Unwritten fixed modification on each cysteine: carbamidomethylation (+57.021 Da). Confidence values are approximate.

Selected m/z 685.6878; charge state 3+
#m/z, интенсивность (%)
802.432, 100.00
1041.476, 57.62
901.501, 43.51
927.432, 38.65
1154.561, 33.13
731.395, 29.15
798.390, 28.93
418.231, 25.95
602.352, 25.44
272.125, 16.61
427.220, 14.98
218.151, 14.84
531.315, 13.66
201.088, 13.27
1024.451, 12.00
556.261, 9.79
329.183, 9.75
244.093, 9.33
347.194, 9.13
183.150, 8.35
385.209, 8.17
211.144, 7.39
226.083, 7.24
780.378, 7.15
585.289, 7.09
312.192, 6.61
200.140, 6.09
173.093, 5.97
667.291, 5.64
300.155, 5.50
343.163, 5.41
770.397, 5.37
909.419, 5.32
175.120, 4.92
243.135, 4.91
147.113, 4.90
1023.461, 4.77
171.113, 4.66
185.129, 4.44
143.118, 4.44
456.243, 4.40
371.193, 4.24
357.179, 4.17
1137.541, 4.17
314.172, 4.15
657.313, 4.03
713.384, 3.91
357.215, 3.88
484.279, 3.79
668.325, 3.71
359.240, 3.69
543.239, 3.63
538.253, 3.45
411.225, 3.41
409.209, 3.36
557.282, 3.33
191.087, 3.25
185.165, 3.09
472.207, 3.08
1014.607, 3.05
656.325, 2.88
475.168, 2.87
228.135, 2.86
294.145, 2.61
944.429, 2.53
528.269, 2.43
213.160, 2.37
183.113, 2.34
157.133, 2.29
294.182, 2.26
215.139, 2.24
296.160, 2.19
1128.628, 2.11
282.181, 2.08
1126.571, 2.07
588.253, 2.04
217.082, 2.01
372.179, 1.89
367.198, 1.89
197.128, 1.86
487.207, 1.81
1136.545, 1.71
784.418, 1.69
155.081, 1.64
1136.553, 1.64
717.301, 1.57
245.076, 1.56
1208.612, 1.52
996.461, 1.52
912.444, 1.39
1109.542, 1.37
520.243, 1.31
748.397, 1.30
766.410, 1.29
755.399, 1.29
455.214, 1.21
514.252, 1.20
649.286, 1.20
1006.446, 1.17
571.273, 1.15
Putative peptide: PLTDEELENLVAEAIAEAK
Probability: 0.99
Chemical formula: C89H147N21O34 | Precursor error: -0.2 ppm | Measured neutral mass: 2054.042 Da
Ion assignments:
802.432: y8
1041.476: b9
901.501: y9
927.432: b8
1154.561: b10
731.395: y7
798.390: b7
418.231: y4
602.352: y6
272.125: internal AEA
427.220: b4
218.151: y2
531.315: y5
201.088: internal AE
1024.451: b9-NH3
556.261: b5
329.183: y3-H2O
244.093: internal EN
347.194: y3
183.150: a2
385.209: internal AEAI
211.144: b2
226.083: internal EN-H2O
780.378: b7-H2O
312.192: b3
200.140: y2-H2O
173.093: internal AE-CO
667.291: b6-H2O
300.155: internal VAE
770.397: a7
909.419: b8-H2O
243.135: internal EL
147.113: y1
1023.461: b9-H2O
171.113: internal VA
185.129: internal AI
143.118: internal VA-CO
456.243: internal ENLV
371.193: internal VAEA
357.179: internal LEN
1137.541: b10-NH3
314.172: internal EAI
713.384: y7-H2O
538.253: b5-H2O
409.209: b4-H2O
185.165: internal LV-CO
475.168: internal TDEE
228.135: internal NL
528.269: a5
213.160: internal LV
157.133: internal AI-CO
294.182: b3-H2O
215.139: internal LT
296.160: internal EAI-H2O
1128.628: y11
1126.571: a10
217.082: internal TD
372.179: internal EEL
197.128: internal LT-H2O
487.207: internal DEEL
1136.545: b10-H2O
784.418: y8-H2O
245.076: internal DE

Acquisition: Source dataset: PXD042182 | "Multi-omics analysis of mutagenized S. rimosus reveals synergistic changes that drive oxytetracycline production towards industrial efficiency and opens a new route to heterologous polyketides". Sample: Streptomyces rimosus subsp. rimosus. Conditions of this sample: material: cells. The digestion used trypsin. Instrument: Q Exactive HF. Peaks come from MaxQuant's processed lists, in which most multiply charged fragments are given as 1+.